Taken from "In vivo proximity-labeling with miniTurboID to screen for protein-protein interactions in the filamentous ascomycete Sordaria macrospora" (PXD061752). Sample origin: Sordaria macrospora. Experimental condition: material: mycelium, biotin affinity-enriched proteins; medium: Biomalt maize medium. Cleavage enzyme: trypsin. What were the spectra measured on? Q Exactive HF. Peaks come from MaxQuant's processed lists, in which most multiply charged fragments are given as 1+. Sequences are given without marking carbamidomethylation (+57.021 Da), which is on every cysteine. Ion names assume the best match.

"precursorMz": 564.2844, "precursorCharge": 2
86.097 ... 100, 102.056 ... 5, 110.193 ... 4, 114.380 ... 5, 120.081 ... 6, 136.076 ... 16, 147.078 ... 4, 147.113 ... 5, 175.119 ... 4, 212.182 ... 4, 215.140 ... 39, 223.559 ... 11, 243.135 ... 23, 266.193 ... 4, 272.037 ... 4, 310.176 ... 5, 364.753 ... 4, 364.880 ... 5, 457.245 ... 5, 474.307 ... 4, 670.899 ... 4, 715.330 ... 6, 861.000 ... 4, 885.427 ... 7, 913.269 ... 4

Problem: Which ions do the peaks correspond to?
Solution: {"147.113": "y1 +K", "310.176": "y2 +Y", "457.245": "y3 +F", "715.330": "y5 +EE", "885.427": "y7 +AV", "243.135": "b2 +LE", "215.140": "a2", "86.097": "L/I immonium", "102.056": "E immonium", "120.081": "F immonium", "136.076": "Y immonium"}

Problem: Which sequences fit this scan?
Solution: LEAVEEFYK, probability 0.99

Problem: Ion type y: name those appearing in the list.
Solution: y1, y2, y3, y5 and y7.

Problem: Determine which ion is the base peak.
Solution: Identity of m/z 86.097: L/I immonium - the immonium ion of leucine or isoleucine.